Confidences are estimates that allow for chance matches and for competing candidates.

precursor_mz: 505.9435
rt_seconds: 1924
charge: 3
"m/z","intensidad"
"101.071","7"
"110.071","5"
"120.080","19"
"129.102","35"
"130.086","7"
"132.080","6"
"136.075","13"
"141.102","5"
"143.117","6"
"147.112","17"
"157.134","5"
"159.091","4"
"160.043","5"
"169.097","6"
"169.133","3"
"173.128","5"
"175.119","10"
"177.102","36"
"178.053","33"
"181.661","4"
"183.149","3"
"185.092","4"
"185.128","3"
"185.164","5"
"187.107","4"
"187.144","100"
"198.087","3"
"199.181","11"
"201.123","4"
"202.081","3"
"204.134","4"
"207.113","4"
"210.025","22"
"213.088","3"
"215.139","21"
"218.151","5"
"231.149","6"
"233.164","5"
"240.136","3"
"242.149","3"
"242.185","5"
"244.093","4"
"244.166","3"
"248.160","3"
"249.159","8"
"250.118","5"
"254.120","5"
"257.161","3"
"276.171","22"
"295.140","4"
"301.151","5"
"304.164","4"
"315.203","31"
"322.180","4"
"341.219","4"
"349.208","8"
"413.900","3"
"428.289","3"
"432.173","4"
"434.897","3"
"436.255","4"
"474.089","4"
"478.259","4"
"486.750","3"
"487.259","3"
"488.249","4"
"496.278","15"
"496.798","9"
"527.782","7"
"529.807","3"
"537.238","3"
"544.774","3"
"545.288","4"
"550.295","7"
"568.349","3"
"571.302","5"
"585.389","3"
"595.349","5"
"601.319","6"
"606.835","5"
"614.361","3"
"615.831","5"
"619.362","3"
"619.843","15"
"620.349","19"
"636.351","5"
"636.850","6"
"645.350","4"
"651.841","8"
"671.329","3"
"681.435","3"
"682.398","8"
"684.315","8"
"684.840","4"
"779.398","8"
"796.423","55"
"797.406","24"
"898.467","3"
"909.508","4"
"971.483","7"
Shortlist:
  [+57.0215]-FVLKNENDAIPAK [70%]
Fragment matches:
120.08 → immonium F
129.10 → y1-H2O
130.09 → y1-NH3
147.11 → y1
177.10 → a1
201.12 → y2-NH3
218.15 → y2
276.17 → a2
304.16 → b2
315.20 → y3
428.29 → y4
544.77 → b9 2+
550.30 → y10 2+
601.32 → b10 2+
606.84 → y11 2+
971.48 → y9

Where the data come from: The sample derives from Mus musculus. The digest was prepared with trypsin. Spectra were recorded on Orbitrap Eclipse using HCD fragmentation.